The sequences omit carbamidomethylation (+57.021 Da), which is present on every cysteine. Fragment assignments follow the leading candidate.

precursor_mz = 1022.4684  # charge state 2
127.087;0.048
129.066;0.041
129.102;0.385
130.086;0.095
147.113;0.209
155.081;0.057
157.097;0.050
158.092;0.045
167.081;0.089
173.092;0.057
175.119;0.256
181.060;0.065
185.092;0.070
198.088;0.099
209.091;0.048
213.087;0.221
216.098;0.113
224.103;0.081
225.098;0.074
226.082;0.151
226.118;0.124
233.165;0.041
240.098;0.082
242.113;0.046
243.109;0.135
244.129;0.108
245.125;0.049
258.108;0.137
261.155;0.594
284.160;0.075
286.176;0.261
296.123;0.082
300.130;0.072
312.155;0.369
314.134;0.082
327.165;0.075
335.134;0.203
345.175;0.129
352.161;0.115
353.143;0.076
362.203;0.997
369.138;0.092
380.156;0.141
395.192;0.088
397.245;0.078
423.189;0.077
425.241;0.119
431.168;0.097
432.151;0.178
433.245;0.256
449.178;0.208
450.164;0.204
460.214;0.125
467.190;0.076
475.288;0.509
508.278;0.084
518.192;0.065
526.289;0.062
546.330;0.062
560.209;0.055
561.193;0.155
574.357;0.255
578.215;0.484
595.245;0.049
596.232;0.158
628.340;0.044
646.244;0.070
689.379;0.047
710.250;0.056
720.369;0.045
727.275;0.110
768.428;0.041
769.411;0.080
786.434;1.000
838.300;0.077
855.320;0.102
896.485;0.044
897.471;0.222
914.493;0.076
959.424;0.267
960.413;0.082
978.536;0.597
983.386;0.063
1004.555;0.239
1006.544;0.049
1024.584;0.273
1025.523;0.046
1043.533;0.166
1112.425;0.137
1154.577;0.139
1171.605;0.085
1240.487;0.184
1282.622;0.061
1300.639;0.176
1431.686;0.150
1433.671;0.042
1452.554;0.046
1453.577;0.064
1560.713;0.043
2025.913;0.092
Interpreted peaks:
147.113 → y1
261.155 → y2
362.203 → y3
475.288 → y4
574.357 → y5
689.379 → y6
786.434 → y7
914.493 → y8
1043.533 → y9
1171.605 → y10
1300.639 → y11
1431.686 → y12
1560.713 → y13
243.109 → b2
300.130 → b3
129.102 → y1-H2O
130.086 → y1-NH3
244.129 → y2-NH3
345.175 → y3-NH3
768.428 → y7-H2O
769.411 → y7-NH3
896.485 → y8-H2O
897.471 → y8-NH3
1025.523 → y9-H2O
1154.577 → y10-NH3
1282.622 → y11-H2O
225.098 → b2-H2O
226.082 → b2-NH3
380.156 → b4-NH3
467.190 → b5-NH3
595.245 → b6-H2O
596.232 → b6-NH3
727.275 → b7-NH3
855.320 → b8-H2O
983.386 → b9-H2O
1112.425 → b10-H2O
1240.487 → b11-H2O
1452.554 → b13-H2O
127.087 → int GP-CO
155.081 → int GP
157.097 → int PS-CO
167.081 → int PS-H2O
185.092 → int PS
198.088 → int TN-H2O
213.087 → int PD
216.098 → int TN
224.103 → int GPS-H2O
226.118 → int QP
240.098 → int EQ-H2O
242.113 → int GPS
258.108 → int EQ
296.123 → int PSE-H2O
312.155 → int PDV
314.134 → int PSE
425.241 → int PDVI
518.192 → int EMEQ
526.289 → int PDVIT
Sequence: QNGPSEMEQEQPDVITNK
Confidence in the match: 0.99
Formula: C83H134N24O34S
Calculated monoisotopic mass: 2042.9215 Da
Matched intensity: 62%
Backbone bonds with an ion: 15 of 17
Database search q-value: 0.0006
Protein match: Vacuolar protein sorting-associated protein 26 (LOC118277035, A0A2H1WUD2)
Protein positions: 357-374
Species: Spodoptera frugiperda
Observed mass: 2042.922 Da
Residues the ladder does not order: Q1-N2, P4-S5

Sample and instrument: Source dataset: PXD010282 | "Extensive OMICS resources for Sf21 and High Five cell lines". Species listed for the study: Spodoptera frugiperda and Trichoplusia ni. The sample: strain: Sf21; material: cells; extract: tryptic peptides, high pH reversed-phase prefractionated; method: MaxQuant Andromeda peak list, HCD FTMS. The digesting enzyme was trypsin. These are deconvoluted peaks, so an ion of higher charge, the precursor included, can appear at its 1+ m/z.